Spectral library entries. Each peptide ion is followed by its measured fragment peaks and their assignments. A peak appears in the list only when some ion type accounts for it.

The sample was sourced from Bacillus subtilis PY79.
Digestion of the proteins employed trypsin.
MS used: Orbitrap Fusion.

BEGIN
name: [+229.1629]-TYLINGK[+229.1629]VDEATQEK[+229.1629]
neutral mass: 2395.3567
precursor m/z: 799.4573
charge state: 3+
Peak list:
230.171  90% [whole tag]
331.218  28% [b1+]
376.277  45% [y1+]
494.283  38% [b2+]
505.320  16% [y2+]
607.368  52% [b3+]
629.383  9% [GK[+229.1629]VD internal]
633.377  8% [y3+]
720.452  23% [b4+]
734.429  18% [y4+]
781.946  100% [y10++]
805.461  15% [y5+]
934.507  25% [y6+]
END
Certainty: near certain, 99%

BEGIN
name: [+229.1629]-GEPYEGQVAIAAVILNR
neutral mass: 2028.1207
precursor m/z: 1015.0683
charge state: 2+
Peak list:
136.076  14% [imm(Y)]
175.119  30% [y1+]
186.087  12% [GQ internal]
230.171  82% [whole tag]
233.129  18% [PY-CO internal]
242.151  9% [AAV internal]
256.166  8% [AIA internal]
259.197  15% [a1+]
261.124  12% [PY internal]
272.136  15% [y2-NH3+]
287.193  42% [b1+]
327.204  10% [AIAA internal]
355.235  10% [VAIA internal]
385.221  8% [y3-NH3+]
388.241  100% [a2+]
390.168  12% [EPY internal]
402.248  9% [y3+]
416.236  94% [b2+]
513.289  18% [b3+]
515.332  14% [y4+]
575.248  15% [PYEGQ internal]
648.358  24% [a4+]
674.317  12% [PYEGQV internal]
676.353  33% [b4+]
685.438  14% [y6+]
756.476  20% [y7+]
777.401  21% [a5+]
805.396  64% [b5+]
862.418  19% [b6+]
869.559  17% [y8+]
940.597  36% [y9+]
962.482  17% [a7+]
990.476  78% [b7+]
1039.665  22% [y10+]
1089.545  32% [b8+]
1160.582  52% [b9+]
1167.723  11% [y11+]
1224.746  64% [y12+]
1273.664  14% [b10+]
1344.705  11% [b11+]
1353.789  24% [y13+]
1415.741  7% [b12+]
1516.854  11% [y14+]
1613.905  58% [y15+]
END
Certainty: near certain, 99%

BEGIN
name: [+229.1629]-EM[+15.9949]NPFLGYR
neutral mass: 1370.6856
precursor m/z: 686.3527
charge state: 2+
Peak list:
136.076  24% [imm(Y)]
158.093  16% [y1-NH3+]
175.119  46% [y1+]
230.171  92% [whole tag]
321.157  14% [y2-NH3+]
331.219  48% [a1+]
359.214  35% [b1+]
378.178  19% [y3-NH3+]
395.205  14% [y3+]
442.252  16% [b2-CH4SO+]
491.262  12% [y4-NH3+]
508.290  10% [y4+]
556.294  100% [b3-CH4SO+]
620.293  30% [b3+]
653.344  15% [b4-CH4SO+]
735.387  9% [y6-NH3+]
752.411  55% [y6+]
800.416  53% [b5-CH4SO+]
849.426  10% [y7-NH3+]
864.416  10% [b5+]
866.454  33% [y7+]
913.501  23% [b6-CH4SO+]
949.491  71% [y8-CH4SO+]
970.521  27% [b7-CH4SO+]
END
Certainty: near certain, 99%